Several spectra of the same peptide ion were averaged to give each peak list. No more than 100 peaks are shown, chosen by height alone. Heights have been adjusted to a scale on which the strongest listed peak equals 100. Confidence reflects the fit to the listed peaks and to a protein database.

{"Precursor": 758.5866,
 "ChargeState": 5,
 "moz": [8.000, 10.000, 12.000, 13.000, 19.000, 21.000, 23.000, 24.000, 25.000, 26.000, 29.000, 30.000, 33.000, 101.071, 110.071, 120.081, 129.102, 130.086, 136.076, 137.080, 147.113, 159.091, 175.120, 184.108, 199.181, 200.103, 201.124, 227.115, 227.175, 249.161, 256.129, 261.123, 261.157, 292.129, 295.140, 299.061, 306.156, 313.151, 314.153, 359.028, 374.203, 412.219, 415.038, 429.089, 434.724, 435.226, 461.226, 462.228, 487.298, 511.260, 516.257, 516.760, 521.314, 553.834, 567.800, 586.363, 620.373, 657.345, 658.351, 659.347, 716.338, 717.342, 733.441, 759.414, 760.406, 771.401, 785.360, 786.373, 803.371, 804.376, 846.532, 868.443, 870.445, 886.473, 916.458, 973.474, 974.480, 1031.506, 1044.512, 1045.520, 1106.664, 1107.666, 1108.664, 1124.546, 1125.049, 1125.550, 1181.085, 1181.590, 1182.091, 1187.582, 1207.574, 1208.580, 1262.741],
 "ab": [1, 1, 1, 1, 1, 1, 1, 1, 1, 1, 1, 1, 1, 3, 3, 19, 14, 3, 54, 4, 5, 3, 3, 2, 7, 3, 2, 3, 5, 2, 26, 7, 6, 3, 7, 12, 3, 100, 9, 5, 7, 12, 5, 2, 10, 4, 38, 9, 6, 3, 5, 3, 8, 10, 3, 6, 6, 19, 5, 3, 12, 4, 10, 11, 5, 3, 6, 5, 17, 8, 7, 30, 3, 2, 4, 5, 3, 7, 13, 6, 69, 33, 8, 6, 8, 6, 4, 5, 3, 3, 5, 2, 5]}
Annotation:
ion	m/z
immonium H	110.071
immonium F	120.081
immonium Y	136.076
immonium Y M+1	137.080
internal AAG	200.103
internal SI	201.124
y2	227.115
internal YP	261.123
internal LF	261.157
internal GAY	292.129
internal PHA	306.156
y8++	434.724
y8++ M+1	435.226
y4	461.226
y4 M+1	462.228
y9++	516.257
y9++ M+1	516.760
y6	657.345
y6 M+1	658.351
y6 M+2	659.347
b6	716.338
b6 M+1	717.342
b7-H2O	785.360
b7-H2O M+1	786.373
b7	803.371
b7 M+1	804.376
y8	868.443
b8	916.458
b9	973.474
b9 M+1	974.480
y9	1031.506
b10	1044.512
b10 M+1	1045.520
b21++	1124.546
b21++ M+1	1125.049
b21++ M+2	1125.550
b22++	1181.085
b22++ M+1	1181.590
b22++ M+2	1182.091
y11	1187.582
b11	1207.574
b11 M+1	1208.580
Sequence: MREIADSIGAYLFVDMAHVAGLVAAGVYPNPVPHAH, fairly confident, 90%
Modifications: none
Formula: C172H262N46O47S2
Monoisotopic mass: 3787.8967 Da
Share of listed intensity explained: 46%
Cleavages seen: 14 of 35
Residues whose order the peaks leave open: M1-D6, L12-G21, V23-A25, G26-V27, P29-N30, P31-V32, P33-H34, A35-H36

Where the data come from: In terms of species, the sample is from Escherichia coli. Fragmented by HCD.